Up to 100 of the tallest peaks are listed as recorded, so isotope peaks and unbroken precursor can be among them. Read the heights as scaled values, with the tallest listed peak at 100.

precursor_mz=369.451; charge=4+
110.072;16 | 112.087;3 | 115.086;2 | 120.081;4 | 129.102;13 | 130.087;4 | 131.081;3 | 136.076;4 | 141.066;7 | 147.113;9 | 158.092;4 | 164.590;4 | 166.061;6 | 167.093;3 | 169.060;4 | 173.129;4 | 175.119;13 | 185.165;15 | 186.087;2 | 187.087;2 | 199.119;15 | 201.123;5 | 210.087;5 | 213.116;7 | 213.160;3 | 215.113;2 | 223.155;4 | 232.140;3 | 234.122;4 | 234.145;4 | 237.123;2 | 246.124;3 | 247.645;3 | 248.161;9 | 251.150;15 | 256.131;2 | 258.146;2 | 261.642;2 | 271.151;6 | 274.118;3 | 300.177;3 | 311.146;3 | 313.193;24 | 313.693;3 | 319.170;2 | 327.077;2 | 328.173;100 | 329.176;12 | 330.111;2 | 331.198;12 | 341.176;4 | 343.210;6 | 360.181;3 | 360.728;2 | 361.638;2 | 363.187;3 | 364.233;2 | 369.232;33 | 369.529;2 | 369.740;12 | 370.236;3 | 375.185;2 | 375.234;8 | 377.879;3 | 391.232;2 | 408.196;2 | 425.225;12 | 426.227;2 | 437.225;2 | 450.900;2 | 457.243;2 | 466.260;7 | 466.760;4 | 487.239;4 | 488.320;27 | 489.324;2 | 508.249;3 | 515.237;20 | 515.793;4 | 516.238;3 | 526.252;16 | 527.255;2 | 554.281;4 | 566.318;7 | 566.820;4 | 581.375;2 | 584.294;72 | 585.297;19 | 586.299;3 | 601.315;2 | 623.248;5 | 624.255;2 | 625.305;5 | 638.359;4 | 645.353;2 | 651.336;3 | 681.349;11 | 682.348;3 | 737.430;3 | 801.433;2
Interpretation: ANGTTVH(cam)VGIHPSK [75%]
Measured neutral mass: 1473.775 Da
Assigned peaks:
110.072,Imm-H
129.102,y1-H2O
331.198,y3
147.113,y1
566.318,y10++
466.260,y8++
130.087,y1-NH3
169.060,b2-NH3
566.820,y10++ iso1
638.359,y6
158.092,a2
234.145,y2
515.793,y9++
466.760,y8++ iso1
737.430,y7
377.879,y10+++
215.113,a3
186.087,b2
645.353,y12++

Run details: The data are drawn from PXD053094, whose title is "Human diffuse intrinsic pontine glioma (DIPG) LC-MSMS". The sample originates from Homo sapiens. The sample: material: anti-Flag immunoprecipitate from whole-cell lysate; extract: Flag affinity pull-down, SDS-PAGE gel bands. Digested with trypsin. Which instrument and fragmentation? Q Exactive HF and HCD.